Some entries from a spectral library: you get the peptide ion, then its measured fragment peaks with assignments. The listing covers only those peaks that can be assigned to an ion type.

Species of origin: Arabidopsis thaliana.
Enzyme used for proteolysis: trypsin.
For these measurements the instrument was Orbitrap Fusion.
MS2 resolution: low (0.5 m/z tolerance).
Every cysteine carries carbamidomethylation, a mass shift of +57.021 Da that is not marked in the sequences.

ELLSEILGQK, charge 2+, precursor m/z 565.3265
BEGIN PEAKS
130.2 <27> [y1-NH3]
215.3 <88> [a2]
243.2 <49> [b2]
332.3 <33> [y3]
338.3 <16> [b3-H2O]
425.3 <12> [b4-H2O]
444.4 <12> [y8(2+)]
445.4 <29> [y4]
554.4 <13> [b5-H2O]
558.5 <39> [y5]
687.5 <32> [y6]
688.5 <15> [y6 iso1]
774.5 <100> [y7]
775.5 <39> [y7 iso1]
887.6 <62> [y8]
888.6 <31> [y8 iso1]
END PEAKS
Match confidence: 0.99

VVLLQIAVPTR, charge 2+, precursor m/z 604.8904
BEGIN PEAKS
171.3 <52> [a2]
175.3 <38> [y1]
199.3 <100> [b2]
312.3 <71> [b3]
355.4 <29> [y3-H2O]
373.3 <75> [y3]
425.4 <22> [b4]
440.6 <22> [y8-H2O(2+)]
472.3 <45> [y4]
543.4 <99> [y5]
544.3 <25> [y5 iso1]
656.5 <82> [y6]
657.5 <28> [y6 iso1]
784.6 <100> [y7]
785.6 <42> [y7 iso1]
897.6 <46> [y8]
898.6 <30> [y8 iso1]
1010.7 <55> [y9]
1011.7 <30> [y9 iso1]
END PEAKS
Match confidence: 0.99

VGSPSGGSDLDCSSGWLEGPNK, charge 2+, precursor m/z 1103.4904
BEGIN PEAKS
358.2 <7> [y3]
415.2 <25> [y4]
526.4 <4> [y5-H2O]
544.2 <13> [y5]
657.5 <12> [y6]
744.4 <5> [b9]
972.5 <7> [b11]
982.2 <100> [y19(2+)]
987.7 <9> [y9]
1025.8 <27> [y20(2+)]
1094.4 <21> [precursor-H2O(2+)]
1132.5 <8> [b12]
1234.7 <10> [y11]
1235.7 <7> [y11 iso1]
1306.5 <5> [b14]
1349.7 <12> [y12]
1350.7 <5> [y12 iso1]
1462.8 <5> [y13]
1463.6 <4> [y13 iso1]
END PEAKS
Match confidence: 0.99

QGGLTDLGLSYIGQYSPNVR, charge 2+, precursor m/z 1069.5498
BEGIN PEAKS
175.1 <18> [y1]
186.1 <12> [b2]
485.4 <34> [y4]
555.3 <22> [b6-NH3 or y5-NH3]
572.3 <39> [y5 or b6]
667.4 <14> [b7-H2O]
685.5 <12> [b7]
725.4 <33> [b8-NH3]
735.4 <18> [y6]
863.5 <15> [y7]
920.5 <67> [y8]
921.4 <40> [y8 iso1]
1033.6 <29> [y9]
1060.9 <100> [precursor-H2O(2+)]
1196.8 <28> [y10]
1218.7 <14> [b12]
1283.7 <46> [y11]
1284.7 <29> [y11 iso1]
1396.8 <16> [y12]
1397.8 <15> [y12 iso1]
1453.8 <32> [y13]
1454.7 <29> [y13 iso1]
END PEAKS
Match confidence: 0.99

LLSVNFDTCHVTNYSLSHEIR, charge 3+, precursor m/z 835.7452
BEGIN PEAKS
199.3 <40> [a2]
227.3 <25> [b2]
288.3 <6> [y2]
296.3 <11> [b3-H2O]
314.3 <10> [b3]
641.5 <7> [y5]
698.8 <9> [y17(3+)]
754.7 <11> [y6 or y19-H2O(3+)]
760.6 <18> [y19(3+)]
830.1 <15> [precursor-H2O(3+)]
859.2 <13> [y14(2+)]
907.6 <6> [y15-H2O(2+)]
916.7 <22> [y15(2+)]
990.3 <25> [y16(2+)]
1047.2 <57> [y17(2+)]
1096.8 <18> [y18(2+)]
1140.4 <100> [y19(2+)]
1196.9 <7> [y20(2+)]
1219.7 <9> [y10]
1220.7 <6> [y10 iso1]
END PEAKS
Match confidence: 0.99